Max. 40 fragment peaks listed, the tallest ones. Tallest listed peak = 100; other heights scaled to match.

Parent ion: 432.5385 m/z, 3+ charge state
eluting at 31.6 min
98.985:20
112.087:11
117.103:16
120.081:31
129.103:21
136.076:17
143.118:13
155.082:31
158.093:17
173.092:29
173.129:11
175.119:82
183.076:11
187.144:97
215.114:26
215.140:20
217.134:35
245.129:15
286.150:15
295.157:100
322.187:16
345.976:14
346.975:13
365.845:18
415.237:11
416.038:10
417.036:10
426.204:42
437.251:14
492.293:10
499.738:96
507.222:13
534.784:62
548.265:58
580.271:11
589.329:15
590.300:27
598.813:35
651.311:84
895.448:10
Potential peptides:
1) EAPFFDERER (almost certain, 99%)
Elemental formula: C57H82N16O19 | Calculated monoisotopic mass: 1294.5942 Da | Mass error: -0.4 ppm | Cleavages seen: 5 of 9 | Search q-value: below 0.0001 | Source protein: Carboxymuconolactone decarboxylase-like domain-containing protein (FRAAL5010, Q0RFU1) | Residues: 72-81 | Measured neutral mass: 1294.594 Da | Stretches of unproven order: E1-A2, F5-D6, E7-E9
Peak labels: 175.119 (y1) | 295.157 (y4^2) | 426.204 (y6^2) | 499.738 (y7^2) | 548.265 (y8^2) | 365.845 (y8^3) | 158.093 (y1-17) | 286.150 (y2-18) | 183.076 (b2-18) | 173.092 (a2) | 217.134 (internal PF-28) | 245.129 (internal PF) | 507.222 (internal PFFD) | 112.087 (Imm-R-17) | 120.081 (Imm-F)

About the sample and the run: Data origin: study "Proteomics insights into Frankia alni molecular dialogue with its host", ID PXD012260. The sample comes from Frankia alni ACN14a. Experimental condition: strain: ACN14a. The proteins underwent trypsin digestion. Instrument for these spectra: Q Exactive.